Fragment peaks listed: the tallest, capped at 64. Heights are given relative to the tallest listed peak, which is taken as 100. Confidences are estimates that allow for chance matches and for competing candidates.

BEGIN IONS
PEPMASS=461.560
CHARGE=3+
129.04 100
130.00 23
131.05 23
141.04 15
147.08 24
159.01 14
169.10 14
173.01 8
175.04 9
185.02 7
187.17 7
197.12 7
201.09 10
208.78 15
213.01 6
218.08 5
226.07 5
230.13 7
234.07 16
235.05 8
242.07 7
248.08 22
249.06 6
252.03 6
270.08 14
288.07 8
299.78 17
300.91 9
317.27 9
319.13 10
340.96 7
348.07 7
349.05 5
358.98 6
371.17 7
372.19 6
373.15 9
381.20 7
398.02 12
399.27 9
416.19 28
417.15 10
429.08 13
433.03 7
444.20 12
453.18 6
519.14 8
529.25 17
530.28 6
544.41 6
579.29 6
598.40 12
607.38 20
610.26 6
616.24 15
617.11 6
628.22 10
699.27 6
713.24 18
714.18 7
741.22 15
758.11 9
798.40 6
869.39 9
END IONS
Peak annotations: {"129.04": "y1-H2O", "147.08": "y1", "159.01": "a2", "169.10": "b2-H2O", "187.17": "b2", "208.78": "y4++", "230.13": "y2-H2O", "248.08": "y2", "319.13": "y3", "371.17": "b7-H3PO4++", "416.19": "y4", "417.15": "y4 isotope", "429.08": "p-H3PO4+++", "519.14": "b10-H3PO4++", "544.41": "y5", "607.38": "y11-H3PO4++", "628.22": "b6-H3PO4", "741.22": "b7-H3PO4", "869.39": "b8-H3PO4"}
Candidate: ADSRES(ph)LKPATK
Match probability: 0.75
Lower-ranked matches: ADS(ph)RESLKPATK, probability 0.20
From protein: Microtubule-associated protein 1B (Map1b, P15205)
Position in protein: 539-550

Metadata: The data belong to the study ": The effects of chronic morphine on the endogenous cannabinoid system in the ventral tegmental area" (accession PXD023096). Taxonomy: Rattus norvegicus. Sample conditions: strain: Sprague Dawley; material: ventral tegmental area tissue; extract: RIPA lysate, SDS-PAGE in-gel trypsin digest. MS used: Orbitrap Fusion Lumos. MS2 resolution: low (0.5 m/z tolerance).